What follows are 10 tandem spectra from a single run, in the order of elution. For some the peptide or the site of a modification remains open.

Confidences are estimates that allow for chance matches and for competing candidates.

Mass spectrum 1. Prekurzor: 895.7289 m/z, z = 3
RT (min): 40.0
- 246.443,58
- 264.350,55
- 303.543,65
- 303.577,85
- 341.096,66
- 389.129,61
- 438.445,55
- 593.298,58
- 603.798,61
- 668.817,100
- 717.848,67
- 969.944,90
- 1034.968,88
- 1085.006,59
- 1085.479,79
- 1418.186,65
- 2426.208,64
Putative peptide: SGEDQTQDM[Oxidation]ELVETRPSGDGNFQK selected as M+1
P(correct): 55%
Matched peaks:
ion	m/z
y17++	969.944
y13++	717.848
y11++	603.798
b4	389.129
y5	593.298

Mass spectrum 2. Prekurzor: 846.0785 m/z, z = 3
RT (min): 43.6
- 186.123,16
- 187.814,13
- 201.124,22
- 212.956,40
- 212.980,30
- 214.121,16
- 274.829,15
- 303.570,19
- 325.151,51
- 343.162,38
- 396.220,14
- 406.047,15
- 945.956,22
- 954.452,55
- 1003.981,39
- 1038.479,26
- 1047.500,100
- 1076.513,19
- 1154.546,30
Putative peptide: EVNVSVGSQQSDTKDSPVSSDITR selected as M+1
P(correct): 60%
Matched peaks:
ion	m/z
y20++	1047.500
y18++	954.452
b3-H2O	325.151
y19++	1003.981
b3	343.162
y20-H2O++	1038.479
a2	201.124
y10	1076.513
VN internal	214.121
y3-H2O++	186.123

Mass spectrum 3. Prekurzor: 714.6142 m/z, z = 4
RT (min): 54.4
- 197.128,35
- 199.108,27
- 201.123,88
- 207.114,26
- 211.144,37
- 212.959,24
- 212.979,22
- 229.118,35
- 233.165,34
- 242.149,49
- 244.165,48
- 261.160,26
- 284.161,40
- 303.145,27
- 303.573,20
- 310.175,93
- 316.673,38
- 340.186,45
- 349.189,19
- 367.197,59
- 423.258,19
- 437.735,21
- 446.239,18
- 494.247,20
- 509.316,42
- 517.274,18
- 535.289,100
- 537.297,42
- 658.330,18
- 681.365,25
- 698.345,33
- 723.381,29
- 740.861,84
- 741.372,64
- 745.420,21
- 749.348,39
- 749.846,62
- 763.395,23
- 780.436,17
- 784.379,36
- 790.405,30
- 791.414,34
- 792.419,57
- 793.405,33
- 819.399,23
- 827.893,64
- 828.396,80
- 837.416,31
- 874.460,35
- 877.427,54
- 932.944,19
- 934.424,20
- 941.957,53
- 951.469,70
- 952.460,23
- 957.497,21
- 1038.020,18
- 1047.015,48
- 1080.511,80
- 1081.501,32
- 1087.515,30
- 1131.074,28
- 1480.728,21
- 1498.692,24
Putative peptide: EVPAPTPAPLEVSSPETTEE[Methyl]VGDHKPK
P(correct): 15%
Alternative assignments: EVPAPTPAPLEVSSPE[Methyl]TTEEVGDHKPK (confidence 10%); EVPAPTPAPLEVSSPETTE[Methyl]EVGDHKPK (confidence 10%)
Matched peaks (first sequence):
ion	m/z
PAPTPA internal	535.289
a2	201.123
y13++	740.861
y15++ iso1	828.396
y15++	827.893
PAPT internal	367.197
y16++	877.427
y17++	941.957
y2	244.165
y19++	1047.015
PLE internal	340.186
y4	509.316
y14++	784.379
b2	229.118
y19+++	698.345
y21++	1131.074
y6	681.365
y15-NH3++	819.399
b8	763.395
y13	1480.728
y13+++	494.247
y17-H2O++	932.944
y19-H2O++	1038.020
y7	780.436

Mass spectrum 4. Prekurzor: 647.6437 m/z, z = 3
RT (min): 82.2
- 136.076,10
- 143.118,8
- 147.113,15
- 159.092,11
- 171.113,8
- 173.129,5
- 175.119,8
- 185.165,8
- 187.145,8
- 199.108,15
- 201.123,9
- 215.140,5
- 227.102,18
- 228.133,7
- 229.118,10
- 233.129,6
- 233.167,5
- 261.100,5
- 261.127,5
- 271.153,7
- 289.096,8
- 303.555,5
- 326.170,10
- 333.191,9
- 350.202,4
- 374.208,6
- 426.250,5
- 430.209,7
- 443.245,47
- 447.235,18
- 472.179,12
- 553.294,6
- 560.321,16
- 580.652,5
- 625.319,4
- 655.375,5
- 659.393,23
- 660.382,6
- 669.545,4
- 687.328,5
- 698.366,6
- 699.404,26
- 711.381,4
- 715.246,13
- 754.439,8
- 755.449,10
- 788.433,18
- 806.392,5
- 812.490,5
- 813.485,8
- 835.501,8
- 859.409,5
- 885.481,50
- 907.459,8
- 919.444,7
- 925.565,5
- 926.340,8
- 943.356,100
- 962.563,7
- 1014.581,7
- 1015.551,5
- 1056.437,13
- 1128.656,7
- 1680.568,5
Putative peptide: NC[Propionamide]QEFLDLPEVINWK with a sodium ion in place of a proton (+21.982 Da) (unlocalised)
P(correct): 90%
Matched peaks:
ion	m/z
b7	943.356
y7	885.481
y7++	443.245
y5	659.393
PE internal	227.102
y6	788.433
y3	447.235
y4	560.321
PE-CO internal	199.108
y1	147.113
b5	715.246
b8	1056.437
W immonium	159.092
DLP internal	326.170
LD internal	229.118
LD-CO internal	201.123
y2	333.191
b2	289.096
b7-NH3	926.340
y3-NH3	430.209
IN internal	228.133
PEVIN internal	553.294
a2	261.100

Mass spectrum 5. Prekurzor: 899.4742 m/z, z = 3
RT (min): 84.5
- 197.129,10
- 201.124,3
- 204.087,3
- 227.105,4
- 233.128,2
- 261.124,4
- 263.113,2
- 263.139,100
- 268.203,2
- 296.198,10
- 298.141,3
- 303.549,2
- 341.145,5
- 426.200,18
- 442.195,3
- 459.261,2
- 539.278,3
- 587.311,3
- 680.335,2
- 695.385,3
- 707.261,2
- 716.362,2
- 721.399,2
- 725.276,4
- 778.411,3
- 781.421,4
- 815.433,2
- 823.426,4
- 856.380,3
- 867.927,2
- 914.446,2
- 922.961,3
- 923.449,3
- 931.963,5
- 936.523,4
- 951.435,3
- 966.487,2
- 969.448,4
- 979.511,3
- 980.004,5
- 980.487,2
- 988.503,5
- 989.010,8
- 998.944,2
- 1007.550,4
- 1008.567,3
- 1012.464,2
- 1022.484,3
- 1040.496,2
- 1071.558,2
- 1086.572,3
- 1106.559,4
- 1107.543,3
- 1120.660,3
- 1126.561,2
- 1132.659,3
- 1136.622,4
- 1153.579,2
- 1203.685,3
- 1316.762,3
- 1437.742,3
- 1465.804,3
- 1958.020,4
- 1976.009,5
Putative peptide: EGDPENTLLALQRPEAQLPVVYPF
P(correct): 90%
Protein match: IQ motif containing GTPase activating protein 2 (IQGAP2, A0AAA9TLU6); Cleavage: one end was not made by the enzyme
Matched peaks:
ion	m/z
y2	263.139
y3	426.200
PVV internal	296.198
PV internal	197.129
b18++ iso1	989.010
b18++	988.503
b18	1976.009
b18-NH3++	980.004
PEN internal	341.145
b17++	931.963
PE internal	227.105
b7-H2O	725.276
b9	969.448
YP internal	261.124
b18-H2O	1958.020
b15-H2O++	823.426
b20++	1086.572
b8	856.380
b17-NH3++	923.449
b13	1437.742
b10-H2O	1022.484
PENT internal	442.195
b9-H2O	951.435
b18-H2O++	979.511
b17-H2O++	922.961
PEA internal	298.141
b10	1040.496
YP-CO internal	233.128
b16++	867.927
b11	1153.579
PVVY internal	459.261
y6	721.399

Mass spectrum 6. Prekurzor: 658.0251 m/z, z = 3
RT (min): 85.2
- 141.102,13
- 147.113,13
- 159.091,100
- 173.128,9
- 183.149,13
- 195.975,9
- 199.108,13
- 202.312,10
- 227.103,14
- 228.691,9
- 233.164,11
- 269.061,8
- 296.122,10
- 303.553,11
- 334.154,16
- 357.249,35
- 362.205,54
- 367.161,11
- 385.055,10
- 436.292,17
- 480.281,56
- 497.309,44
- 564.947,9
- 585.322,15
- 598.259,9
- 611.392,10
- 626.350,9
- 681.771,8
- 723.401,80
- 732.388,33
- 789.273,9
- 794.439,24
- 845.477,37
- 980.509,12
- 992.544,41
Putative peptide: KEDLVFIFWAPES[Dehydrated]APLK
P(correct): 85%
Protein match: Cofilin-2 (CFL2, Q148F1)
Matched peaks:
ion	m/z
W immonium	159.091
y7	723.401
y5-NH3	480.281
y7++	362.205
y5	497.309
b8	992.544
b7	845.477
y3	357.249
b6	732.388
y8	794.439
FW internal	334.154
b5	585.322
PE internal	227.103
PE-CO internal	199.108
y1	147.113
y9	980.509
APES[Dehydrated] internal	367.161
PES[Dehydrated] internal	296.122
y6	626.350

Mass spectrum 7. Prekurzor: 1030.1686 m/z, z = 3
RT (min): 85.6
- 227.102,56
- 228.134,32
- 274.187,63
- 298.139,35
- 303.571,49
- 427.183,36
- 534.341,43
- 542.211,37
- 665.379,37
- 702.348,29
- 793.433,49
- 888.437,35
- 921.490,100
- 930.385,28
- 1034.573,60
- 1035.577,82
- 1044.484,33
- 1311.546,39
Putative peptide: TNPFGETEDATFPEAEDSLLQQMFIVR selected as M+3
P(correct): 80%
Alternative assignments: TN[Deamidated]PFGETEDATFPEAEDSLLQQMFIVR selected as M+2 (confidence 10%)
Protein match: DCC-interacting protein 13-beta (APPL2, Q1RMW4)
Matched peaks (first sequence):
ion	m/z
y7	921.490
y8 iso1	1035.577
y2	274.187
y8	1034.573
PE internal	227.102
y6	793.433
y4	534.341
y5	665.379
PEAE internal	427.183
PEA internal	298.139
y15++	888.437

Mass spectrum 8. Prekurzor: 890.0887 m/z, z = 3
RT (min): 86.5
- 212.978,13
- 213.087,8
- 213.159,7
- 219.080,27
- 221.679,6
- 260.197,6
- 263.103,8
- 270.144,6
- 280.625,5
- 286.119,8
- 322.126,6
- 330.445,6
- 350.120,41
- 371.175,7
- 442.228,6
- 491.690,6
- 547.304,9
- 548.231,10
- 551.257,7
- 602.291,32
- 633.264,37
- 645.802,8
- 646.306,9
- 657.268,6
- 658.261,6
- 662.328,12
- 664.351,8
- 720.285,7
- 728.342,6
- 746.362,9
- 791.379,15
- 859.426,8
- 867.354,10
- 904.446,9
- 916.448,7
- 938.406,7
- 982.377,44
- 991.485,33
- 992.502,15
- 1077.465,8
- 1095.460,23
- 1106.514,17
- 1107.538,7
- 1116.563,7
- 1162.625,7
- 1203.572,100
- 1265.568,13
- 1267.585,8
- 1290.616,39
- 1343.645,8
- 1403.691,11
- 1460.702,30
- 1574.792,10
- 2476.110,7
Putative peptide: M[Oxidation]AMPSWFDIIGLSPDSLEDETGIK
P(correct): 98%
Cleavage: one end was not made by the enzyme
Matched peaks:
ion	m/z
y11	1203.572
b8	982.377
b3	350.120
y12	1290.616
PSWFD internal	633.264
y9	991.485
y11++	602.291
y14	1460.702
b2	219.080
b9	1095.460
y10	1106.514
y7	791.379
b11	1265.568
y6	662.328
y13	1403.691
b7	867.354
y5	547.304
y12++ iso1	646.306
y8	904.446
PD internal	213.087
b3-CH4SO	286.119
FD internal	263.103
y12++	645.802
b9-H2O	1077.465
b6	720.285
PDSLED internal	657.268
a3	322.126
y2	260.197

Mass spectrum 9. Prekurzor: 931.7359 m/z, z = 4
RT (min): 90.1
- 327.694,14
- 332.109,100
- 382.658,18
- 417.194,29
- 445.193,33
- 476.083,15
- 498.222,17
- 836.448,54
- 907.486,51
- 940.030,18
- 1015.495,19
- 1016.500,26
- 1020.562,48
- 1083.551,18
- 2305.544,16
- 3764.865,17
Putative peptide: TDDIPVWDQEFLKVDQGTLFELILAANYLDIK selected as M+1
P(correct): 60%
Matched peaks:
ion	m/z
b3	332.109
y7	836.448
y8	907.486
y9	1020.562
b4	445.193
a4	417.194

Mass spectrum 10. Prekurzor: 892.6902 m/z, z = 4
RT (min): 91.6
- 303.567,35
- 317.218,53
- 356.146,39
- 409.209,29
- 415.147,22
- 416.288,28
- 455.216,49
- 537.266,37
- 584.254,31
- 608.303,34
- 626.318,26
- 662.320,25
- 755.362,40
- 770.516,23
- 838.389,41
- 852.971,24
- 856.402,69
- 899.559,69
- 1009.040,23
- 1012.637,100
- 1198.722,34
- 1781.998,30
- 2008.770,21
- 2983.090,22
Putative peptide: EPVTQAETPDSDGQDDVPEEVESVIEQLLVGLK selected as M+2
P(correct): 90%
Protein match: Tubulin-specific chaperone D (TBCD, Q28205)
Matched peaks:
ion	m/z
y9	1012.637
y8	899.559
b8	856.402
y3	317.218
VPEE internal	455.216
b8-H2O	838.389
b7	755.362
PEE internal	356.146
b5-H2O	537.266
b6-H2O	608.303
y11	1198.722
PEEVE internal	584.254
y16	1781.998
b4-H2O	409.209
y4	416.288
b6	626.318
y7	770.516
PDSD internal	415.147

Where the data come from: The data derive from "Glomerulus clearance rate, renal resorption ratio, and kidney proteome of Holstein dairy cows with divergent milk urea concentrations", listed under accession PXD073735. The origin of the sample is Bos taurus. Conditions of this sample: strain: German Holstein; material: kidney cortex and medulla; medium: total mixed ration, 15% crude protein. Peptides were generated by digestion with trypsin. For these measurements the instrument was Q Exactive HF.